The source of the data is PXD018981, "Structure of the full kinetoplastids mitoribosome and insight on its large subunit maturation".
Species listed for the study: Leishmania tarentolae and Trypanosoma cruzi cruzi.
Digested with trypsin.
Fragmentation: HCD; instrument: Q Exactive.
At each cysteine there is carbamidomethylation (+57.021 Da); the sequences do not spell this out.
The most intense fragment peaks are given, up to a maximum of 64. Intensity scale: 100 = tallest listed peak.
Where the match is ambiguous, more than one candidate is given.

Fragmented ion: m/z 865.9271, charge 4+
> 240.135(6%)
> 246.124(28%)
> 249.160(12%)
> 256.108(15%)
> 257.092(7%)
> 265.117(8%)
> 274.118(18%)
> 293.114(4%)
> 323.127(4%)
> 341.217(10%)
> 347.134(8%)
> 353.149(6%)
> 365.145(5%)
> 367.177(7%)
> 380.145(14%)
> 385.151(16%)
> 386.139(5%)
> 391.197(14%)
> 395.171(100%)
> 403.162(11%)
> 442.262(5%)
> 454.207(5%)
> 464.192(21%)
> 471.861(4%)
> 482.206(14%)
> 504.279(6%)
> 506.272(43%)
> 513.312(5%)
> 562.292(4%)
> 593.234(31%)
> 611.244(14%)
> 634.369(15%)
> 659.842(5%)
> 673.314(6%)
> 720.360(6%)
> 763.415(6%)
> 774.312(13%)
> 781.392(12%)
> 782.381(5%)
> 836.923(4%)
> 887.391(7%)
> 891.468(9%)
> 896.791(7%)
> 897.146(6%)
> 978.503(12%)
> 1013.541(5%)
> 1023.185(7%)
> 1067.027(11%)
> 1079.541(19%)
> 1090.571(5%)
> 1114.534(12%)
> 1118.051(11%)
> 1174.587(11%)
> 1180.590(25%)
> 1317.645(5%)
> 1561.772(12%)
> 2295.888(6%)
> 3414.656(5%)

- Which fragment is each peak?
  y4	506.272
y5 +K	634.369
y6 +E	763.415
y7 +Q	891.468
y8 +S	978.503
y9 +T	1079.541
y10 +T	1180.590
y11 +H	1317.645
y13 +PF	1561.772
y13²⁺	781.392
y18²⁺	1067.027
b3 +(-17.03)-QPW	395.171
b4 +S	482.206
b5 +E	611.244
b6 +Y	774.312
b7 +I	887.391
b9 +NL	1114.534
y14-NH3²⁺	836.923
b4-H2O	464.192
b5-H2O	593.234
b12-NH3²⁺	720.360
a3	367.177
a4	454.207
internal WS-CO	246.124
internal WS-H2O	256.108
internal EY-CO	265.117
internal WS	274.118
internal EY	293.114
internal INL	341.217
internal SEY	380.145
internal WSE-H2O	385.151
internal YIN	391.197
internal WSE	403.162
internal YINL	504.279

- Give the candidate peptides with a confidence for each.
  (-17.03)-QPWSEYINLLTKEDAQPFHTTSQEKPAYR
P(correct): 99%

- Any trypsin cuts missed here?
  Count: 1. Location: after K12.

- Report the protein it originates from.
  Mitochondrial ribosomal protein S18 (LtaPh_3623400, A0A640KWC9, Leishmania tarentolae), residues 26 to 54.

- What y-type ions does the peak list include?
  y4, y5, y6, y7, y8, y9, y10, y11, y13 and y18.